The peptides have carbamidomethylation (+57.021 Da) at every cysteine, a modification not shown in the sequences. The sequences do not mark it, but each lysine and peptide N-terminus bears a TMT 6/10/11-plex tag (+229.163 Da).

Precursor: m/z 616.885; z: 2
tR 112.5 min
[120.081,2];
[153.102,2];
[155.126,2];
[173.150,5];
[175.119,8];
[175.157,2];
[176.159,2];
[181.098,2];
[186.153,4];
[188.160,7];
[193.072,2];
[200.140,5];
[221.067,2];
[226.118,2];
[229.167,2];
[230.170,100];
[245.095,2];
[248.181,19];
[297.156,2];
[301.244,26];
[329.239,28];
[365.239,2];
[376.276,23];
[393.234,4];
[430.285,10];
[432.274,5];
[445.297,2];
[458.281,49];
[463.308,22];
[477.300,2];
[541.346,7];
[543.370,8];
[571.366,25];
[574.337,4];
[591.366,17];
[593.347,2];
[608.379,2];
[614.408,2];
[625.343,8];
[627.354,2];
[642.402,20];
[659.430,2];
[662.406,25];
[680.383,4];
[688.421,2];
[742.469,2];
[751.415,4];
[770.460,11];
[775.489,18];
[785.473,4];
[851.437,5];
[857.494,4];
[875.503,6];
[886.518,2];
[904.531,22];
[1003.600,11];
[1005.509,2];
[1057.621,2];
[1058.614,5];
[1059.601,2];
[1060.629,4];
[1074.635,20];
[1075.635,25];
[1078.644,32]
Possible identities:
- VELAQSK [99%]
Mods: only the fixed ones; Molecular formula: C49[13C]8H99N11[15N]2O16; Monoisotopic mass: 1231.7542 Da; Bonds covered: 6 of 6; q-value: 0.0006; Precursor neutral mass: 1231.755 Da; Residues whose order the peaks leave open: none
Labelled peaks: 230.170 (tag ion), 301.244 (a1), 329.239 (b1), 376.276 (y1), 430.285 (a2), 445.297 (y2-H2O), 458.281 (b2), 463.308 (y2), 543.370 (a3), 571.366 (b3), 574.337 (y3-NH3), 591.366 (y3), 614.408 (a4), 642.402 (b4), 662.406 (y4), 742.469 (a5), 770.460 (b5), 775.489 (y5), 857.494 (b6), 886.518 (y6-H2O), 904.531 (y6)

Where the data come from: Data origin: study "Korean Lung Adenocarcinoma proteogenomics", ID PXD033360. Biological source: Homo sapiens. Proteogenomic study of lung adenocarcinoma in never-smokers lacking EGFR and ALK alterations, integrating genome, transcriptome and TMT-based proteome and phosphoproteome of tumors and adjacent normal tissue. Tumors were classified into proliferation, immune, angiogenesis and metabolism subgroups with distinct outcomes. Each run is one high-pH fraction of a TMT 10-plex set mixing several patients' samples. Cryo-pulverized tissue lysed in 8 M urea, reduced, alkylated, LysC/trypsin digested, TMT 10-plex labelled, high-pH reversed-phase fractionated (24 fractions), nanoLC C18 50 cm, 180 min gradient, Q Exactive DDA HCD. Sample conditions: material: lung tissue; clinical group: never-smoker lung adenocarcinoma without EGFR or ALK alteration; extract: tryptic peptides, high-pH reversed-phase fraction, global proteome; fraction: 23. Enzyme used for proteolysis: trypsin. The instrument was Q Exactive, and the fragmentation method was HCD.